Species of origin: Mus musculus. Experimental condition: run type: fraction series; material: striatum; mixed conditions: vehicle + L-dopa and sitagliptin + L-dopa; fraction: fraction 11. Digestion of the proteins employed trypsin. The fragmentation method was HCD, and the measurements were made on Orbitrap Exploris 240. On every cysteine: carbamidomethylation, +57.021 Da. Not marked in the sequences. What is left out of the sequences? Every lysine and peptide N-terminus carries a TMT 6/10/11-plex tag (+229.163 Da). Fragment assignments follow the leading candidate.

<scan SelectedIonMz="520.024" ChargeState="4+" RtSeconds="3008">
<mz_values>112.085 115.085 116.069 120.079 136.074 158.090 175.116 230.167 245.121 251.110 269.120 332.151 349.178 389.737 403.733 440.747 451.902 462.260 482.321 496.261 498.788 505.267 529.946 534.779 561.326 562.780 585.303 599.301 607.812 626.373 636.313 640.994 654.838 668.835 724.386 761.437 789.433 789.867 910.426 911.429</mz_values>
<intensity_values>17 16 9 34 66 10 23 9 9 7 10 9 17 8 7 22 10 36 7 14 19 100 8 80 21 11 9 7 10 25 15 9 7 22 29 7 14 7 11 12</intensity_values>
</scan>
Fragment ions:
175.12: y1 +R
349.18: y3 +SS
462.26: y4 +L
561.33: y5 +V
724.39: y6 +Y
440.75: y7(2+) +R
505.27: y8(2+) +E
562.78: y9(2+) +D
636.31: y10(2+) +F
789.87: y13(2+) +SGY
403.73: b5(2+)
534.78: b7(2+) +FD
599.30: b8(2+) +E
451.90: b9(3+) +R
158.09: y1-NH3
245.12: y2-NH3
332.15: y3-NH3
496.26: y8-H2O(2+)
482.32: b2-NH3
626.37: b4-NH3
789.43: b5-NH3
668.84: b9-NH3(2+)
112.09: immonium R-NH3
120.08: immonium F
136.07: immonium Y
230.17: whole tag
Proposed sequence: IRSGYFDERYVLSSR (very strong)
Calculated monoisotopic mass: 2076.0955 Da
Intensity explained: 81%
Bonds covered: 10 of 14
Protein match: Creatine kinase U-type, mitochondrial (Ckmt1, P30275)
Position in protein: 150-164
Neutral mass: 2076.067 Da
Order taken from the database: I1-R2, S3-Y5